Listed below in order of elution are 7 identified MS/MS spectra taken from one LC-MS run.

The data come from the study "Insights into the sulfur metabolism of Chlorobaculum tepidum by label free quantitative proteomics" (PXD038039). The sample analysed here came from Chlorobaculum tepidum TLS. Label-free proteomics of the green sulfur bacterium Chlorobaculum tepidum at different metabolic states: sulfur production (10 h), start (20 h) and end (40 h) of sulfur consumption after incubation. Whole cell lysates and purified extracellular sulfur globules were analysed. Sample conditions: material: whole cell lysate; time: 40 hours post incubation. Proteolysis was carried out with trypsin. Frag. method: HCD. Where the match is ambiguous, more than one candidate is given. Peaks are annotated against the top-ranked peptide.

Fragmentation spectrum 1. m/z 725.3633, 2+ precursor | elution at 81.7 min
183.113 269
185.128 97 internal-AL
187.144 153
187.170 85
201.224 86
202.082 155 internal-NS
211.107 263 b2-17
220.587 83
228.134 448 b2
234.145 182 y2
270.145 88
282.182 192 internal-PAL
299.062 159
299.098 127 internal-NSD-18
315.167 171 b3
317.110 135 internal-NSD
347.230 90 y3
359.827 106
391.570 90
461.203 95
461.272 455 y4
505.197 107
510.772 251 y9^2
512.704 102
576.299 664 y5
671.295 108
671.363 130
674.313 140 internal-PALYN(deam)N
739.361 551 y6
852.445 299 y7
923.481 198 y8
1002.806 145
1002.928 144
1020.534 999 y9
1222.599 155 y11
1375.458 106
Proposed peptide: LNSDPALYN(deam)NLSK
Certainty: probable, 90%
Other possibilities: LNSDPALYNN(deam)LSK - outside chance, 10%
Measured neutral mass: 1448.712 Da

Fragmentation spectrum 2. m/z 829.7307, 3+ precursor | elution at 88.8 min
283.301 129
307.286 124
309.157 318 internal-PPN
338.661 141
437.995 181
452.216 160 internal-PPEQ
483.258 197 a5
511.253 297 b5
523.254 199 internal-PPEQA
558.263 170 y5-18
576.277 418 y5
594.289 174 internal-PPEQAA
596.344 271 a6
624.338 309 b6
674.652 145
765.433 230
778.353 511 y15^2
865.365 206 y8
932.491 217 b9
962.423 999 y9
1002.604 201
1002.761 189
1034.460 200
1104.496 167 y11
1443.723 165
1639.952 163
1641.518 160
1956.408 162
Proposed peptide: LPNDALPPNPPEQAAPSSDNRTDA
Certainty: probable, 90%
Measured neutral mass: 2486.170 Da

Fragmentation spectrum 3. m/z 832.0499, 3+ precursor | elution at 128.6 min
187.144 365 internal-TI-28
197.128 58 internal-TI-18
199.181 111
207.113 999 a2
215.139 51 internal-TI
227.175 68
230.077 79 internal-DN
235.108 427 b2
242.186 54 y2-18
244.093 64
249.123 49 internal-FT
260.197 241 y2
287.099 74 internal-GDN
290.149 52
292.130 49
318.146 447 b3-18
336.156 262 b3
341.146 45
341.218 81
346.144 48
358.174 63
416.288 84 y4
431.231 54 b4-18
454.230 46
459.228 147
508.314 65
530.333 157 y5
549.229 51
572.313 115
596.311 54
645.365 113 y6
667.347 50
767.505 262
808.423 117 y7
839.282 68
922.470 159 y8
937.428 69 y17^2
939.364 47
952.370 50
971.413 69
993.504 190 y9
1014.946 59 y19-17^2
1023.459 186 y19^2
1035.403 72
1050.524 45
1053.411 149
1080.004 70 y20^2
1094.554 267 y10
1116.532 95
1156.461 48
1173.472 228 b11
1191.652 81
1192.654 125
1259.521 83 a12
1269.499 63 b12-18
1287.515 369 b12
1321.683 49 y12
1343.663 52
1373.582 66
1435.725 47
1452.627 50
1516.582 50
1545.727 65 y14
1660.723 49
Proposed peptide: SFTIGDNVDSDNITANYDNGVLK and a sodium ion in place of a proton (+21.982 Da), position not fixed by the fragments
Certainty: probable, 90%
Measured neutral mass: 2493.128 Da

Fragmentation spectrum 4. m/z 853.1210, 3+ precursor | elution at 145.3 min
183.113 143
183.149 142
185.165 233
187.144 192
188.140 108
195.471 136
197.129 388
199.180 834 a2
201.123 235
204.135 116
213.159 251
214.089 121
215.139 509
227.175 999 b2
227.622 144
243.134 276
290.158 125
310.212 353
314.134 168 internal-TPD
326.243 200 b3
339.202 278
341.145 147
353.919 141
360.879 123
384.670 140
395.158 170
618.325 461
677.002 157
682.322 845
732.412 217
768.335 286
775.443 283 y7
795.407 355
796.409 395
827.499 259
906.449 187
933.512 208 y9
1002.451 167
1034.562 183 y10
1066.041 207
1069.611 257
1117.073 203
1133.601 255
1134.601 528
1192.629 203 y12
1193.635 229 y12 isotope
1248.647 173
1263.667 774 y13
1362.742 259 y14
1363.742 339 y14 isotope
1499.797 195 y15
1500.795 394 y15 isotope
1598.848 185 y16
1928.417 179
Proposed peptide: LLVTPDTSMVHVASATGTPVAGLYR isolated at M+1
Certainty: probable, 90%
Measured neutral mass: 2556.341 Da (M+1 peak)

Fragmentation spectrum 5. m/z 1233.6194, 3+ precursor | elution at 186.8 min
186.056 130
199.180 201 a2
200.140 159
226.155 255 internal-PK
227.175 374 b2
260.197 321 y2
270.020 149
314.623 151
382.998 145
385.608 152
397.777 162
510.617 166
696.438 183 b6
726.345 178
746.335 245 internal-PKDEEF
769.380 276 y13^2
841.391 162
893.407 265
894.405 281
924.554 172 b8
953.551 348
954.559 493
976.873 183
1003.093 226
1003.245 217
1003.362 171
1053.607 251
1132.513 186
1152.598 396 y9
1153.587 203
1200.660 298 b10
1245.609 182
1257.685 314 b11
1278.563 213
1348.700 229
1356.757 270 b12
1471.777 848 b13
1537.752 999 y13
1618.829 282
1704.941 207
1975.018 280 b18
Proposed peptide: LLIAERLDEFGVDFIEGGWPSSNPKDEEFFLK isolated at M+1
Certainty: probable, 90%
Measured neutral mass: 3697.836 Da (M+1 peak)

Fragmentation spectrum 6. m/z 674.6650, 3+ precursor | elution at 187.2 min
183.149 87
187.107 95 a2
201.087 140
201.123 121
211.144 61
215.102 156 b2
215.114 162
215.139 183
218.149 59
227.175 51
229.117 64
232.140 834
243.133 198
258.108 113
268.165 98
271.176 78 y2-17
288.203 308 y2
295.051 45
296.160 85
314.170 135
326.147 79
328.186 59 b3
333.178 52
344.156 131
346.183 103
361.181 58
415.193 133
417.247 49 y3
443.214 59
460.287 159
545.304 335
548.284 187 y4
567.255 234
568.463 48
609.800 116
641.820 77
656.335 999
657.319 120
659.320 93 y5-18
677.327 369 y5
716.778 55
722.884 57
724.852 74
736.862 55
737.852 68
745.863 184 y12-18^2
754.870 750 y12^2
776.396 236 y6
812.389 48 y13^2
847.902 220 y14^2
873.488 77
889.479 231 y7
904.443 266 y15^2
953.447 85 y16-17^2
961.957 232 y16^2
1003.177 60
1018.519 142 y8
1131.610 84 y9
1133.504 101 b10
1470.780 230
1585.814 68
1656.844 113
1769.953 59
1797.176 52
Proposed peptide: VDIADPELLELVEMELR plus a calcium ion in place of two protons (+37.947 Da), site not determined
Certainty: probable, 90%
Measured neutral mass: 2020.973 Da

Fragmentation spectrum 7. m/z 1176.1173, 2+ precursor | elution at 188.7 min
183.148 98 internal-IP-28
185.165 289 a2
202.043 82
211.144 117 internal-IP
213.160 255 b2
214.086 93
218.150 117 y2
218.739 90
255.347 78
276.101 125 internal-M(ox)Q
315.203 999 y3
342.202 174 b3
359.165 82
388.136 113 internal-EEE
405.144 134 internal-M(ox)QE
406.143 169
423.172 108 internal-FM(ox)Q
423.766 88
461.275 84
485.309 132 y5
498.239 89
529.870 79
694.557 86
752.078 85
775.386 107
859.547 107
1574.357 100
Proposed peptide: VLEFM(ox)QEVEEELFLLGIPAK isolated at M+1
Certainty: probable, 90%
Measured neutral mass: 2350.220 Da (M+1 peak)